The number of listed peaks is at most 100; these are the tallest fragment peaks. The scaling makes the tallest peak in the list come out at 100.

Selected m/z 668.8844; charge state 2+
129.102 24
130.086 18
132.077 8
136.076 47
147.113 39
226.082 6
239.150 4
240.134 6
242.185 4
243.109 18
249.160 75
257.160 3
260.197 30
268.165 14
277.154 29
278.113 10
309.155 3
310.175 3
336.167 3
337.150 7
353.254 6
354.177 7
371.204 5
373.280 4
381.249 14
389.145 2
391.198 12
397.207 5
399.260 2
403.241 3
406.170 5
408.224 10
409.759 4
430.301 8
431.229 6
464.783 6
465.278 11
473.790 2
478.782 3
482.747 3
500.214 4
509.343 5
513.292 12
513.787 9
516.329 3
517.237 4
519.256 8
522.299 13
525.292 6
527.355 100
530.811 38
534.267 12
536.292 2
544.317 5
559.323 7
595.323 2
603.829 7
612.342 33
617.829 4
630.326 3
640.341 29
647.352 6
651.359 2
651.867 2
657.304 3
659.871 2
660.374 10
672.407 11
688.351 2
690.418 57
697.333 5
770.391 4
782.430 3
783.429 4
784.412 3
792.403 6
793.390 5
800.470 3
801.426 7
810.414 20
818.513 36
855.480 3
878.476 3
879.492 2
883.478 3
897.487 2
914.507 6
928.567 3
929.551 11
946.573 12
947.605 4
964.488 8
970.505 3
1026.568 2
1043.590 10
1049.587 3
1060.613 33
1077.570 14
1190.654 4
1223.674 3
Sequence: LYNQKYPGLLK - 0.99
Mods: none
Monoisotopic mass: 1335.7551 Da
Mass error: -0.6 ppm
Bonds covered: 10 of 10
Order not shown by the fragments: none
What each peak is: 527.36 -> y5, 249.16 -> a2, 690.42 -> y6, 136.08 -> imm Y, 147.11 -> y1, 530.81 -> y9(2+), 818.51 -> y7, 612.34 -> y10(2+), 1060.61 -> y9, 260.20 -> y2, 277.15 -> b2, 129.10 -> y1-H2O, 810.41 -> b6, 130.09 -> y1-NH3, 243.11 -> internal-NQ, 1077.57 -> b9, 381.25 -> internal-PGLL, 268.17 -> internal-PGL, 522.30 -> y9-NH3(2+), 534.27 -> internal-YNQK, 391.20 -> b3, 946.57 -> y8, 929.55 -> y8-NH3, 465.28 -> y8-NH3(2+), 660.37 -> prec-NH3(2+), 1043.59 -> y9-NH3, 278.11 -> internal-YN, 964.49 -> b8, 430.30 -> y4, 519.26 -> b4, 603.83 -> y10-NH3(2+), 431.23 -> internal-YPGL, 792.40 -> b6-H2O, 647.35 -> b5, 406.17 -> internal-YNQ, 793.39 -> b6-NH3, 371.20 -> internal-NQK, 1190.65 -> b10, 242.19 -> y2-H2O, 373.28 -> y3, 409.76 -> y7(2+), 1223.67 -> y10, 482.75 -> b8(2+), 257.16 -> internal-QK, 630.33 -> b5-NH3, 473.79 -> y8(2+)

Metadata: Sample details: run type: standard. The fragmentation method was HCD. The peptides are synthetic standards.